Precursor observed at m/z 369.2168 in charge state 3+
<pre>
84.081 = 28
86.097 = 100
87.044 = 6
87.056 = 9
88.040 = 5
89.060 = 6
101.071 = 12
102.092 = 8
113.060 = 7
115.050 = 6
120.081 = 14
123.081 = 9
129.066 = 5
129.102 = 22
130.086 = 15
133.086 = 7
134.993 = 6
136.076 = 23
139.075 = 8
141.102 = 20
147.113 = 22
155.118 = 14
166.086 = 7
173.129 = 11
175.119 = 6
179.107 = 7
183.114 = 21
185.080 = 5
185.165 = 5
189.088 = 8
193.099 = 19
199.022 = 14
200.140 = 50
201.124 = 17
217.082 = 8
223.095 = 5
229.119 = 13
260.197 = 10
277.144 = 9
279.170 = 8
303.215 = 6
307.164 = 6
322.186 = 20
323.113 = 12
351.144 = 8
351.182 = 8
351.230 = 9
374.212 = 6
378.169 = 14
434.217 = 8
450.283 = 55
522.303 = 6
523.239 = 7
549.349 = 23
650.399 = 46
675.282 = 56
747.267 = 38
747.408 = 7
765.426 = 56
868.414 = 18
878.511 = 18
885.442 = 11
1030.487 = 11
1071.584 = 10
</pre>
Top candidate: NILDTVFRK (confidence 99%)
Molecular formula: C50H84N14O14 | Theoretical neutral mass: 1104.6291 Da | Mass error: -0.5 ppm | Matched intensity: 54% | Bond coverage: 7 of 8 | Source protein: DNA-directed RNA polymerase I subunit RPA190 (RPA190, P10964) | Precursor neutral mass: 1104.629 Da | Order not shown by the fragments: N1-I2
Assignments: imm L/I 86.097, y6 765.426, y3 450.283, a2 200.140, y5 650.399, imm K-NH3 84.081, y4 549.349, y1-H2O 129.102, y1 147.113, internal-TV-H2O 183.114, y7 878.511, internal-TV 201.124, y1-NH3 130.086, imm F 120.081, internal-LD 229.119, internal-TV-CO 173.129, a1 87.056, internal-DT 217.082, internal-DT-CO 189.088, y2 303.215, y6-H2O^2 374.212, imm D 88.040

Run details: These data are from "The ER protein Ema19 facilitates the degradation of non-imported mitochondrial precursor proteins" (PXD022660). The study covers Chlamydomonas reinhardtii and Saccharomyces cerevisiae. Peptides were generated by digestion with trypsin. Acquired on Q Exactive HF. Fragment peaks have been charge-reduced to 1+ wherever their charge could be determined.